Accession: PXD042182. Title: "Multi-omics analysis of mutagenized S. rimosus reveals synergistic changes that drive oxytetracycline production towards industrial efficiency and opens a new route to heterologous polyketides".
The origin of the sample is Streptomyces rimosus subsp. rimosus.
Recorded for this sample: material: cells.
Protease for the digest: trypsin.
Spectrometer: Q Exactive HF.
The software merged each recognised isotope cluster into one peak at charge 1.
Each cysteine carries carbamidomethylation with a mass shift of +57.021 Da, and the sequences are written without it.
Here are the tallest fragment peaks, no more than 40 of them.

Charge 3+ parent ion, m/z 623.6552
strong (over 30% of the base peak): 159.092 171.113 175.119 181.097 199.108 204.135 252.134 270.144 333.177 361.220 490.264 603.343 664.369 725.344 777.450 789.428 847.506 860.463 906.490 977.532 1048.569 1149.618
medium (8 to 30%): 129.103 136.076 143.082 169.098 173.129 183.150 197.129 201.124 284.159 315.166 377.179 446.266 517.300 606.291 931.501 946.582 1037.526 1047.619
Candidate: AAAPEEVAQAAAWLLSDR
ID confidence: 90%
Mass error: +0.5 ppm
Intensity explained: 27%
Bonds covered: 8 of 17
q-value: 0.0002
Neutral mass: 1867.944 Da
Assigned peaks: 143.08: b2+; 159.09: immonium W; 175.12: y1+; 377.18: y3+; 490.26: y4+; 603.34: y5+; 789.43: y6+; 860.46: y7+; 931.50: y8+